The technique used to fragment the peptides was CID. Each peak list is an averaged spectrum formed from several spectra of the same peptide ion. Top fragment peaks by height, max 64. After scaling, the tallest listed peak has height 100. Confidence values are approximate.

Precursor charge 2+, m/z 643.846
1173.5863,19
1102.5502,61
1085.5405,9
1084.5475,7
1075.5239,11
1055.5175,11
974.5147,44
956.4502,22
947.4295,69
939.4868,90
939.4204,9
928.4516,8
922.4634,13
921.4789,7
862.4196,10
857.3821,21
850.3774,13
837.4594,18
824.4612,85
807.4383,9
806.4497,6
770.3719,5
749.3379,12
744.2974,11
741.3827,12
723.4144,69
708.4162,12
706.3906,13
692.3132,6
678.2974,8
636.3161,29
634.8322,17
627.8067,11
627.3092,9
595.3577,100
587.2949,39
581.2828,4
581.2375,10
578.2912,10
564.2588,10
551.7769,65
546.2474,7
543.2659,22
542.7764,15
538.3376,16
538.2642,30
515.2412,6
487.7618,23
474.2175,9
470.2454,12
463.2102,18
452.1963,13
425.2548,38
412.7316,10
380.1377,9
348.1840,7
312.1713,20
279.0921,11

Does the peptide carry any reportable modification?
The answer is no.

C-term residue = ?
It is arginine (R).

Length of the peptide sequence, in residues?
Peptide length = 11 residues.

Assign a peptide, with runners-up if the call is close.
#1 LAYDTQGIIHR (confidence 0.99)

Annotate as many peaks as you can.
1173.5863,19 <y10>
1102.5502,61 <y9>
1085.5405,9 <?>
1084.5475,7 <y9-18>
1075.5239,11 <?>
1055.5175,11 <?>
974.5147,44 <?>
956.4502,22 <?>
947.4295,69 <?>
939.4868,90 <y8>
939.4204,9 <?>
928.4516,8 <?>
922.4634,13 <y8-17>
921.4789,7 <y8-18>
862.4196,10 <b8>
857.3821,21 <?>
850.3774,13 <?>
837.4594,18 <?>
824.4612,85 <y7>
807.4383,9 <y7-17>
806.4497,6 <y7-18>
770.3719,5 <?>
749.3379,12 <b7>
744.2974,11 <?>
741.3827,12 <?>
723.4144,69 <y6>
708.4162,12 <?>
706.3906,13 <y6-17>
692.3132,6 <b6>
678.2974,8 <?>
636.3161,29 <?>
634.8322,17 <prec-18^2>
627.8067,11 <?>
627.3092,9 <?>
595.3577,100 <y5>
587.2949,39 <y10^2>
581.2828,4 <?>
581.2375,10 <?>
578.2912,10 <y10-18^2>
564.2588,10 <b5>
551.7769,65 <y9^2>
546.2474,7 <b5-18>
543.2659,22 <y9-17^2>
542.7764,15 <y9-18^2>
538.3376,16 <y4>
538.2642,30 <?>
515.2412,6 <?>
487.7618,23 <?>
474.2175,9 <?>
470.2454,12 <y8^2>
463.2102,18 <b4>
452.1963,13 <?>
425.2548,38 <y3>
412.7316,10 <y7^2>
380.1377,9 <internal-YDT>
348.1840,7 <b3>
312.1713,20 <y2>
279.0921,11 <internal-YD>

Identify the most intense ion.
Peak m/z 595.3577 -> y5: the last 5 residues (GIIHR), charge 1+.

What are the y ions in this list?
y2, y3, y4, y5, y6, y7, y8, y9 and y10.

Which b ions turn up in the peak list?
b3, b4, b5, b6, b7 and b8.